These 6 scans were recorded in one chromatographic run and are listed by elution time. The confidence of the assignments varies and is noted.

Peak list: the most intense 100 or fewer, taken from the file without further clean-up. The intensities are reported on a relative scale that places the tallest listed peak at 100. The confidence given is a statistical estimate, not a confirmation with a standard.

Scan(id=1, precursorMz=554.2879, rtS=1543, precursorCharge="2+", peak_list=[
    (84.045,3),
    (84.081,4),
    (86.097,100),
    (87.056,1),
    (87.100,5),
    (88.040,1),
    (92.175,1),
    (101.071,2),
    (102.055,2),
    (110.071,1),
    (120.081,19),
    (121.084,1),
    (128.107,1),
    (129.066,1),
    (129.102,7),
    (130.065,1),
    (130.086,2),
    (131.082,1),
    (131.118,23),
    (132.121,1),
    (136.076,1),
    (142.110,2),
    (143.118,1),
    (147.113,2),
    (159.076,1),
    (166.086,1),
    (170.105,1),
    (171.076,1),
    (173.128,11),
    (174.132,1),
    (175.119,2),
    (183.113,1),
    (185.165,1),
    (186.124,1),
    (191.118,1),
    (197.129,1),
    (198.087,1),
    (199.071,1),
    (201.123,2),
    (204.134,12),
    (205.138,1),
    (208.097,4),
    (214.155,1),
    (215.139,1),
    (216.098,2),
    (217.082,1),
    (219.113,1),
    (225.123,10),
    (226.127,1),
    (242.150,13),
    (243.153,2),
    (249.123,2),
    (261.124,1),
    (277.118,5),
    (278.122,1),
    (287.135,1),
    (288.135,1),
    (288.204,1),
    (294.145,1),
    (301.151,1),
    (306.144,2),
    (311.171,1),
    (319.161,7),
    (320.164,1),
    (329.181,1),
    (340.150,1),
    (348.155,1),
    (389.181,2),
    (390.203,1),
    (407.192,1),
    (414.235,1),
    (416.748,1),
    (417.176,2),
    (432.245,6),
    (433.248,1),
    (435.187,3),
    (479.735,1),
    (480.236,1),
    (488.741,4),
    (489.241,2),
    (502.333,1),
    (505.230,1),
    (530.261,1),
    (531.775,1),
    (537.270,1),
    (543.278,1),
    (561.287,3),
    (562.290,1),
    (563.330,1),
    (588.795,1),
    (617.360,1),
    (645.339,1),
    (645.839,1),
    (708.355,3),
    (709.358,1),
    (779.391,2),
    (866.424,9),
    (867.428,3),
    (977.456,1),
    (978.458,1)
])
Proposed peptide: IQSAFELN[Deamidated]GK [firm, 99%]
Identified fragments: 86.097 (Imm-L/I) | 120.081 (Imm-F) | 242.150 (b2+) | 204.134 (y2+) | 225.123 (b2-NH3+) | 866.424 (y8+) | 319.161 (y3+) | 129.102 (y1-H2O+) | 432.245 (y4+) | 277.118 (internal FE) | 87.100 (Imm-L/I M+1) | 84.081 (Imm-K-NH3) | 488.741 (y9-H2O++) | 561.287 (y5+) | 867.428 (y8+ M+1) | 708.355 (y6+) | 435.187 (internal SAFE) | 84.045 (Imm-E-H2O) | 306.144 (internal SAF) | 489.241 (y9-H2O++ M+1) | 249.123 (internal FE-CO) | 147.113 (y1+) | 101.071 (Imm-Q) | 216.098 (internal QS) | 779.391 (y7+) | 130.086 (y1-NH3+) | 102.055 (Imm-E) | 243.153 (b2+ M+1) | 186.124 (y2-H2O+) | 214.155 (a2+) | 121.084 (Imm-F M+1) | 329.181 (b3+) | 709.358 (y6+ M+1) | 433.248 (y4+ M+1) | 219.113 (internal AF) | 226.127 (b2-NH3+ M+1) | 977.456 (y9-NH3+) | 543.278 (y5-H2O+) | 198.087 (internal QS-H2O) | 562.290 (y5+ M+1) | 191.118 (internal AF-CO) | 159.076 (internal SA) | 505.230 (internal FELN[Deamidated]) | 205.138 (y2+ M+1) | 348.155 (internal AFE) | 288.135 (internal SAF-H2O) | 320.164 (y3+ M+1) | 978.458 (y9-NH3+ M+1) | 301.151 (y3-H2O+) | 311.171 (b3-H2O+) | 390.203 (y7++) | 414.235 (y4-H2O+) | 287.135 (internal QSA) | 278.122 (internal FE M+1) | 131.082 (internal SA-CO) | 530.261 (b5-NH3+)

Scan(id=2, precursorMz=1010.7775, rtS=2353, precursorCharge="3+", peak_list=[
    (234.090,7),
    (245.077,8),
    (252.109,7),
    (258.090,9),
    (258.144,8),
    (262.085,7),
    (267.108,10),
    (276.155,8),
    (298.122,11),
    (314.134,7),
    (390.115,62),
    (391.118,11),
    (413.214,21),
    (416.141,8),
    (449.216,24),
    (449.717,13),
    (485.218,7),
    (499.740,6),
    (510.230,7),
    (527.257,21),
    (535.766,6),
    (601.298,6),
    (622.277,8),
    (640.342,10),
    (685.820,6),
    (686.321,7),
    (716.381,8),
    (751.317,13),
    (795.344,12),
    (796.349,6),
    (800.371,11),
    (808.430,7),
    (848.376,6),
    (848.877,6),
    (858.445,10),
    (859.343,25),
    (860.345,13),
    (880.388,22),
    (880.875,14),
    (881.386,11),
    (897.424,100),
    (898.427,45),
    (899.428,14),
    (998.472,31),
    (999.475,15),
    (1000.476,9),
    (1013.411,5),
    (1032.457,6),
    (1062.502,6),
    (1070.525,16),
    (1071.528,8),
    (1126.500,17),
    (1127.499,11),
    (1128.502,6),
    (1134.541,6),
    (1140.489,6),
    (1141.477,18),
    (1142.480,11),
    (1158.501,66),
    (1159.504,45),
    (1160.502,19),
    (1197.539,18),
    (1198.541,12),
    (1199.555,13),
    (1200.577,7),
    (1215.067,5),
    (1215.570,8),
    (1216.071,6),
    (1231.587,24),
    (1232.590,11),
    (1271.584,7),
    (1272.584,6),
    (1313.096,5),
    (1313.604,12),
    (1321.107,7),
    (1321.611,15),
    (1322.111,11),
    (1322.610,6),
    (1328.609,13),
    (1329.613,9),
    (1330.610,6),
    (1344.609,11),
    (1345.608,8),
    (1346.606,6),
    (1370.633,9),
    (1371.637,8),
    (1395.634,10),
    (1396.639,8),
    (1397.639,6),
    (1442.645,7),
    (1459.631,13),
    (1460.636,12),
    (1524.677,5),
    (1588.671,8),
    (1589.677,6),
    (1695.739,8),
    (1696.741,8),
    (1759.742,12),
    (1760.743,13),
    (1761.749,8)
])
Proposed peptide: C[Pyro-carbamidomethyl]VM[Oxidation]PDTRPGIAFDENGIC[Carbamidomethyl]TPC[Carbamidomethyl]LNHEK [fair, 75%]
Identified fragments: 897.424 (y7+) | 1158.501 (y9+) | 390.115 (b3+) | 898.427 (y7+ M+1) | 1159.504 (y9+ M+1) | 998.472 (y8+) | 859.343 (b7+) | 449.216 (y7++) | 413.214 (y3+) | 527.257 (y4+) | 1160.502 (y9+ M+2) | 1141.477 (y9-NH3+) | 1197.539 (b11+) | 1126.500 (b10+) | 999.475 (y8+ M+1) | 1321.611 (y23++ M+1) | 899.428 (y7+ M+2) | 449.717 (y7++ M+1) | 1760.743 (b16+ M+1) | 1328.609 (y11+) | 751.317 (internal PC[Carbamidomethyl]LNHE) | 860.345 (b7+ M+1) | 1459.631 (b13+) | 1198.541 (b11+ M+1) | 1460.636 (b13+ M+1) | 1759.742 (b16+) | 795.344 (b7-CH4SO+) | 1322.111 (y23++ M+2) | 391.118 (b3+ M+1) | 1344.609 (b12+) | 800.371 (y6+) | 1127.499 (b10+ M+1) | 1142.480 (y9-NH3+ M+1) | 1395.634 (b13-CH4SO+) | 640.342 (y5+) | 267.108 (internal HE) | 1329.613 (y11+ M+1) | 1000.476 (y8+ M+2) | 258.090 (internal PC[Carbamidomethyl]) | 1345.608 (b12+ M+1) | 245.077 (internal DE) | 416.141 (internal DENG) | 276.155 (y2+) | 1396.639 (b13-CH4SO+ M+1) | 622.277 (internal PC[Carbamidomethyl]LNH) | 1695.739 (b16-CH4SO+) | 1588.671 (b14+) | 258.144 (y2-H2O+) | 1215.570 (y21++ M+1) | 1696.741 (b16-CH4SO+ M+1) | 1761.749 (b16+ M+2) | 485.218 (internal PC[Carbamidomethyl]LN) | 262.085 (internal C[Carbamidomethyl]T) | 1271.584 (y10+) | 510.230 (y4-NH3+) | 234.090 (internal C[Carbamidomethyl]T-CO) | 1321.107 (y23++) | 314.134 (internal PDT) | 1442.645 (y12+) | 252.109 (internal NH) | 1589.677 (b14+ M+1) | 1062.502 (b10-CH4SO+) | 1216.071 (y21++ M+2) | 1272.584 (y10+ M+1) | 1128.502 (b10+ M+2) | 601.298 (internal PGIAFD) | 1140.489 (y9-H2O+) | 499.740 (y8++) | 1322.610 (y23++ M+3) | 1330.610 (y11+ M+2) | 1346.606 (b12+ M+2) | 796.349 (b7-CH4SO+ M+1) | 1397.639 (b13-CH4SO+ M+2) | 1013.411 (b9+) | 1524.677 (b14-CH4SO+) | 1215.067 (y21++)

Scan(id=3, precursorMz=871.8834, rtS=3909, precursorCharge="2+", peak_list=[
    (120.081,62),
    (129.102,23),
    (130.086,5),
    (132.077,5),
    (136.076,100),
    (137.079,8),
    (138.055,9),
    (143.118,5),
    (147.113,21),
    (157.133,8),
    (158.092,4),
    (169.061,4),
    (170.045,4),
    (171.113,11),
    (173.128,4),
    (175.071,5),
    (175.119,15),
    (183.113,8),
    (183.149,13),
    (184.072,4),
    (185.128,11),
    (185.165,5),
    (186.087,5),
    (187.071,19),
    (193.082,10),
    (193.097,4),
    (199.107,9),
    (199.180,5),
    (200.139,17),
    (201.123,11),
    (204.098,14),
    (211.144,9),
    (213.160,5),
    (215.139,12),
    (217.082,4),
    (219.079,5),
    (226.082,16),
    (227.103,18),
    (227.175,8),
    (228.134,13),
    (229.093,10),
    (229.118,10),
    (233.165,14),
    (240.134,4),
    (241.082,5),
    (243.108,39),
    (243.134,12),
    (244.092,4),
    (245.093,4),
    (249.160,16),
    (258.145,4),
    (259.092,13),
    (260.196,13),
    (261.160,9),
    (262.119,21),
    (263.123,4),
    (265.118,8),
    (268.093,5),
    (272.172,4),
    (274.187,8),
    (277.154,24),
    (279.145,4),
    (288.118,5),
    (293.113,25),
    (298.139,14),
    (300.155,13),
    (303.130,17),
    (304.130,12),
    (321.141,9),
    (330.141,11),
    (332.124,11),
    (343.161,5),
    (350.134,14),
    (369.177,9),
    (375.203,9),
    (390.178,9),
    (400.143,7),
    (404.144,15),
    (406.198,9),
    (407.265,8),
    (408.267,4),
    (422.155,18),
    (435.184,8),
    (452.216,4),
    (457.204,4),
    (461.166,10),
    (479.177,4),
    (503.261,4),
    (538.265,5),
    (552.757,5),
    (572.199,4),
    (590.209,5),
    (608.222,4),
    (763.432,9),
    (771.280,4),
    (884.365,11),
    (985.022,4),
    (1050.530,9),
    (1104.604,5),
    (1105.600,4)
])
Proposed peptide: EGYEEYLYLFNQSS picked at isotope +1 [firm, 99%]
Identified fragments: 136.076 (Imm-Y) | 120.081 (Imm-F) | 187.071 (b2+) | 422.155 (internal YEE) | 303.130 (y3-H2O+) | 404.144 (internal YEE-H2O) | 350.134 (b3+) | 330.141 (internal NQS) | 884.365 (b7+) | 332.124 (b3-H2O+) | 461.166 (b4-H2O+) | 193.082 (y2+) | 390.178 (internal FNQ) | 406.198 (internal EYL) | 375.203 (internal LFN) | 321.141 (y3+) | 435.184 (y4+) | 137.079 (Imm-Y M+1) | 175.071 (y2-H2O+) | 590.209 (b5-H2O+) | 538.265 (internal YLFN) | 608.222 (b5+) | 169.061 (b2-H2O+) | 479.177 (b4+) | 771.280 (b6+) | 503.261 (internal LFNQ)

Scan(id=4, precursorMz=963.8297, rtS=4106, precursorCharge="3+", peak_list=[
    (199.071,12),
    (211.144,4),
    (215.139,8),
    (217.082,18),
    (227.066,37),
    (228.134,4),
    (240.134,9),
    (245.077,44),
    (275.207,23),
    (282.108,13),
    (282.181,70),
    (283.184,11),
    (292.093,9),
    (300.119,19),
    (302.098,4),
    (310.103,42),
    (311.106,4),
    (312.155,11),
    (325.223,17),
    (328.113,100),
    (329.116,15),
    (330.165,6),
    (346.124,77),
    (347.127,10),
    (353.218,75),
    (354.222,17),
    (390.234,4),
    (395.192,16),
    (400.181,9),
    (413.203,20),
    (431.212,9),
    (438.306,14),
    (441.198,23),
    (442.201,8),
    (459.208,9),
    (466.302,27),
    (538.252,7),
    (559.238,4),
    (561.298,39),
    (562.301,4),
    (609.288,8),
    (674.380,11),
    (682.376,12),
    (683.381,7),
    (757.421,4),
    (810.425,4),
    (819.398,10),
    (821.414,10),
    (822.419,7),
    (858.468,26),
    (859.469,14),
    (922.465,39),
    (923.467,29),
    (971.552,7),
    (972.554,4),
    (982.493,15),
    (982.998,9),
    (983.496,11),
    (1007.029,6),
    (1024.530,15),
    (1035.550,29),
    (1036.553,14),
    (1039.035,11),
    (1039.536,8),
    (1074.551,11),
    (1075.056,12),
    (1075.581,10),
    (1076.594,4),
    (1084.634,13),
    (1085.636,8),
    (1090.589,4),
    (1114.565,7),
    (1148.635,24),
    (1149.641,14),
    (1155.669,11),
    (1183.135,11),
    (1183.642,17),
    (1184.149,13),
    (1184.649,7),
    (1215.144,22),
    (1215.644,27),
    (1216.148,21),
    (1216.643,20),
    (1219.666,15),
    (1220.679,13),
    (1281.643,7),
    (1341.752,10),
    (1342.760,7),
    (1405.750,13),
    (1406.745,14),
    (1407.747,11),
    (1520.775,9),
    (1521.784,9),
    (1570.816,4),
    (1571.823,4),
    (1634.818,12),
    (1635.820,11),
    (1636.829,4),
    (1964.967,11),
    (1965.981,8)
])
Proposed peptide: EDTLPALAISELNDWALITM[Oxidation]IGNDKK picked at isotope +2 [firm, 99%]
Identified fragments: 328.113 (b3-H2O+) | 346.124 (b3+) | 353.218 (internal PALA) | 282.181 (internal LPA) | 245.077 (b2+) | 922.465 (y8+) | 561.298 (y5+) | 227.066 (b2-H2O+) | 1035.550 (y9+) | 923.467 (y8+ M+1) | 1215.644 (y22++ M+1) | 466.302 (internal PALAI) | 858.468 (y8-CH4SO+) | 1148.635 (y10+) | 441.198 (b4-H2O+) | 275.207 (y2+) | 1215.144 (y22++) | 1216.148 (y22++ M+2) | 1216.643 (y22++ M+3) | 217.082 (a2+) | 1183.642 (y22-CH4SO++ M+1) | 354.222 (internal PALA M+1) | 1219.666 (y11+) | 982.493 (y17++) | 329.116 (b3-H2O+ M+1) | 1036.553 (y9+ M+1) | 859.469 (y8-CH4SO+ M+1) | 1406.745 (y12+ M+1) | 1149.641 (y10+ M+1) | 1220.679 (y11+ M+1) | 1405.750 (y12+) | 1184.149 (y22-CH4SO++ M+2) | 1084.634 (y10-CH4SO+) | 1634.818 (y14+) | 1075.056 (y19++ M+1) | 1074.551 (y19++) | 283.184 (internal LPA M+1) | 1635.820 (y14+ M+1) | 1039.035 (y18++) | 983.496 (y17++ M+2) | 1183.135 (y22-CH4SO++) | 1407.747 (y12+ M+2) | 1155.669 (y11-CH4SO+) | 674.380 (y6+) | 312.155 (internal DTL-H2O) | 821.414 (y7+) | 347.127 (b3+ M+1) | 1341.752 (y12-CH4SO+) | 982.998 (y17++ M+1) | 1521.784 (y13+ M+1) | 1520.775 (y13+) | 400.181 (internal IGND) | 431.212 (a4+) | 459.208 (b4+) | 609.288 (b6-H2O+) | 1085.636 (y10-CH4SO+ M+1) | 215.139 (internal TL) | 1039.536 (y18++ M+1) | 442.201 (b4-H2O+ M+1) | 538.252 (b5-H2O+) | 1184.649 (y22-CH4SO++ M+3) | 822.419 (y7+ M+1) | 971.552 (y9-CH4SO+) | 1342.760 (y12-CH4SO+ M+1) | 330.165 (internal DTL) | 1007.029 (y18-CH4SO++) | 390.234 (y3+) | 972.554 (y9-CH4SO+ M+1) | 211.144 (internal LP) | 562.301 (y5+ M+1) | 757.421 (y7-CH4SO+) | 1570.816 (y14-CH4SO+) | 228.134 (internal LN) | 1571.823 (y14-CH4SO+ M+1) | 1636.829 (y14+ M+2)

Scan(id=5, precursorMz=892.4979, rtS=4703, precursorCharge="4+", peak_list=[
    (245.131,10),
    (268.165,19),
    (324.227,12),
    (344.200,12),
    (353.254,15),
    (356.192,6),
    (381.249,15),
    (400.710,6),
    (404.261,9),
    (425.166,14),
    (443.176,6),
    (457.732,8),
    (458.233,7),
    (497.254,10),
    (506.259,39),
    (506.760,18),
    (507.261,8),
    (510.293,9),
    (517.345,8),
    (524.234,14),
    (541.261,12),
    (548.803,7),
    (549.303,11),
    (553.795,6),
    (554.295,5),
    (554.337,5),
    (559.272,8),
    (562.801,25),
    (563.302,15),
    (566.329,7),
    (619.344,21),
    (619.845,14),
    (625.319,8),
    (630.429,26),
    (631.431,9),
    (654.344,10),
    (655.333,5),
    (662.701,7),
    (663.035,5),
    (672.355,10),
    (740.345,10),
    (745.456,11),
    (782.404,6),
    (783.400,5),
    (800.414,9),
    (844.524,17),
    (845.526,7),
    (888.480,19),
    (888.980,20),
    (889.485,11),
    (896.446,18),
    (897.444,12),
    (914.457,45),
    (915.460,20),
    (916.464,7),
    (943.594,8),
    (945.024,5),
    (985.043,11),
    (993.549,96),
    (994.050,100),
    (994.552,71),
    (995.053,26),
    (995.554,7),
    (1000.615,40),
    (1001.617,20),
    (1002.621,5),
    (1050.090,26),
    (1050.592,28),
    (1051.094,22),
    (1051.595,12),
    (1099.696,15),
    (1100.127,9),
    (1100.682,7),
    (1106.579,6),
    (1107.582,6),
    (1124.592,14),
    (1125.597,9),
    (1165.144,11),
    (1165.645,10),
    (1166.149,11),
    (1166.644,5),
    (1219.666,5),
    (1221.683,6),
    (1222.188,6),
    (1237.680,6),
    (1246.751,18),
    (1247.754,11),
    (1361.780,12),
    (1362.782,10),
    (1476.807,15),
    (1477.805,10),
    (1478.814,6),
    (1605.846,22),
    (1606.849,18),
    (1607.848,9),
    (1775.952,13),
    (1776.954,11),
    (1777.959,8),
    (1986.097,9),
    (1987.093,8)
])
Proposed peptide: QTETVLGANPLIMVLPIGIEDDFVGVVDLLTRK picked at isotope +1 [firm, 99%]
Identified fragments: 994.050 (y18++ M+1) | 993.549 (y18++) | 994.552 (y18++ M+2) | 914.457 (b9+) | 1000.615 (y9+) | 1050.592 (y19++ M+1) | 995.053 (y18++ M+3) | 630.429 (y5+) | 1050.090 (y19++) | 1051.094 (y19++ M+2) | 1605.846 (y14+) | 915.460 (b9+ M+1) | 888.980 (y16++ M+1) | 1001.617 (y9+ M+1) | 268.165 (internal PIG) | 888.480 (y16++) | 1606.849 (y14+ M+1) | 896.446 (b9-H2O+) | 1246.751 (y11+) | 844.524 (y7+) | 1476.807 (y13+) | 381.249 (internal LPIG) | 1124.592 (b11+) | 1775.952 (y16+) | 1361.780 (y12+) | 324.227 (internal PLI) | 897.444 (b9-H2O+ M+1) | 1051.595 (y19++ M+3) | 344.200 (internal IMV) | 541.261 (b5-H2O+) | 1776.954 (y16+ M+1) | 1166.149 (y21++ M+2) | 1165.144 (y21++) | 1247.754 (y11+ M+1) | 745.456 (y6+) | 889.485 (y16++ M+2) | 985.043 (y18-NH3++) | 1477.805 (y13+ M+1) | 1362.782 (y12+ M+1) | 245.131 (internal IM) | 1165.645 (y21++ M+1) | 654.344 (b6-H2O+) | 672.355 (b6+) | 800.414 (b8+) | 1986.097 (y18+) | 1607.848 (y14+ M+2) | 1125.597 (b11+ M+1) | 404.261 (y3+) | 631.431 (y5+ M+1) | 510.293 (internal PIGIE) | 517.345 (y4+) | 559.272 (b5+) | 625.319 (internal PIGIED) | 943.594 (y8+) | 1777.959 (y16+ M+2) | 1987.093 (y18+ M+1) | 916.464 (b9+ M+2) | 845.526 (y7+ M+1) | 662.701 (y18+++) | 356.192 (internal LGAN) | 1221.683 (y22++) | 1478.814 (y13+ M+2) | 1222.188 (y22++ M+1) | 1106.579 (b11-H2O+) | 782.404 (b8-H2O+) | 1107.582 (b11-H2O+ M+1) | 1237.680 (b12+) | 443.176 (b4-NH3+) | 655.333 (b6-NH3+) | 1219.666 (b12-H2O+) | 663.035 (y18+++ M+1) | 1166.644 (y21++ M+3) | 945.024 (y17++) | 554.337 (internal PLIMV) | 1002.621 (y9+ M+2)

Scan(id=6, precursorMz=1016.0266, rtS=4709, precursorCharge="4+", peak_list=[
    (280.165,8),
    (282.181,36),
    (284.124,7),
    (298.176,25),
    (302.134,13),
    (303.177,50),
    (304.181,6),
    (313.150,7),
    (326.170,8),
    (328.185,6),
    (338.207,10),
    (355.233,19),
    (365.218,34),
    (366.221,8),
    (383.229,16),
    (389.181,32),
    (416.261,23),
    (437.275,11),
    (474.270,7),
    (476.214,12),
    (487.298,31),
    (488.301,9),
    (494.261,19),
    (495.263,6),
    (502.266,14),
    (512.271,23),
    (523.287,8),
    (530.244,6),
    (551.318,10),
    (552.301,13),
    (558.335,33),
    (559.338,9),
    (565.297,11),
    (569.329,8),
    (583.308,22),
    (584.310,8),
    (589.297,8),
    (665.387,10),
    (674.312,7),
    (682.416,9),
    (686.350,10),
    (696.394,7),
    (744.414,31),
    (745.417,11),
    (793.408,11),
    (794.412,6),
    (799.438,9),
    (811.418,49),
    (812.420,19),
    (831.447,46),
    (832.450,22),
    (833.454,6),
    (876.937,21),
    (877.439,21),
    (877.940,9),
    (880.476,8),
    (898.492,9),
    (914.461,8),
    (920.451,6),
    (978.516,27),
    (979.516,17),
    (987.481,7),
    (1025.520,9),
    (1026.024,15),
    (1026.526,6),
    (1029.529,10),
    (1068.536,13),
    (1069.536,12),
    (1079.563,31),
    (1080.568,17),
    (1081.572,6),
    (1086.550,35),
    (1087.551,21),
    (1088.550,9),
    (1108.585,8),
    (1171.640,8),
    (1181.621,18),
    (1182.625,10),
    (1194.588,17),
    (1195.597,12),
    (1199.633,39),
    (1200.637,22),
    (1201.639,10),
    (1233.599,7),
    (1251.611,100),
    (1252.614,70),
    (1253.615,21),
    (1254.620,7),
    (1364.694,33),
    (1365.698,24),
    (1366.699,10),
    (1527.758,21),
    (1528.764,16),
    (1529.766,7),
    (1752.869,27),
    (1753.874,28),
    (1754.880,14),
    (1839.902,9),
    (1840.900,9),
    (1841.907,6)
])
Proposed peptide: QLLVDLSEMGIPLATEALDPISPQYIGDTFSWAAIGAR picked at isotope +2 [firm, 99%]
Identified fragments: 1251.611 (y12+) | 1252.614 (y12+ M+1) | 303.177 (y3+) | 831.447 (y8+) | 1199.633 (b11+) | 282.181 (internal PLA) | 1086.550 (b10+) | 1364.694 (y13+) | 558.335 (y6+) | 389.181 (internal PQY) | 487.298 (y5+) | 1079.563 (y10+) | 744.414 (y7+) | 1753.874 (y16+ M+1) | 1752.869 (y16+) | 978.516 (y9+) | 298.176 (internal PIS) | 1365.698 (y13+ M+1) | 416.261 (y4+) | 512.271 (internal PLATE) | 1200.637 (b11+ M+1) | 583.308 (internal PLATEA) | 832.450 (y8+ M+1) | 876.937 (y16++) | 1087.551 (b10+ M+1) | 877.439 (y16++ M+1) | 1253.615 (y12+ M+2) | 1527.758 (y14+) | 355.233 (b3+) | 1181.621 (b11-H2O+) | 1194.588 (y11+) | 1080.568 (y10+ M+1) | 979.516 (y9+ M+1) | 383.229 (internal PLAT) | 1528.764 (y14+ M+1) | 1026.024 (y19++ M+1) | 502.266 (internal PQYI) | 1754.880 (y16+ M+2) | 552.301 (b5-NH3+) | 1068.536 (b10-H2O+) | 302.134 (internal ATE) | 476.214 (internal SPQY) | 1069.536 (b10-H2O+ M+1) | 1195.597 (y11+ M+1) | 745.417 (y7+ M+1) | 437.275 (b4-NH3+) | 686.350 (internal PISPQY) | 338.207 (b3-NH3+) | 551.318 (b5-H2O+) | 1029.529 (b9+) | 1201.639 (b11+ M+2) | 1182.625 (b11-H2O+ M+1) | 1366.699 (y13+ M+2) | 665.387 (b6-NH3+) | 898.492 (b8+) | 1839.902 (y17+) | 682.416 (b6+) | 559.338 (y6+ M+1) | 877.940 (y16++ M+2) | 1840.900 (y17+ M+1) | 1025.520 (y19++) | 1088.550 (b10+ M+2) | 488.301 (y5+ M+1) | 326.170 (internal LDP) | 569.329 (b5+) | 880.476 (b8-H2O+) | 280.165 (internal PIS-H2O) | 584.310 (internal PLATEA M+1) | 1171.640 (a11+) | 523.287 (internal PISPQ) | 1529.766 (y14+ M+2) | 313.150 (internal SPQ) | 674.312 (internal PQYIGD) | 1233.599 (y12-H2O+) | 1254.620 (y12+ M+3) | 284.124 (internal ATE-H2O) | 1841.907 (y17+ M+2) | 1081.572 (y10+ M+2) | 1026.526 (y19++ M+2) | 920.451 (y17++) | 328.185 (internal LVD) | 304.181 (y3+ M+1) | 833.454 (y8+ M+2)

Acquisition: The sample was taken from Aliivibrio salmonicida LFI1238. Recorded for this sample: strain: LFI1238; medium: minimal medium with 1% beta-chitin as sole carbon source; time: mid-exponential phase. Protein digestion was performed with trypsin. MS2 spectra: HCD, acquired on Q Exactive.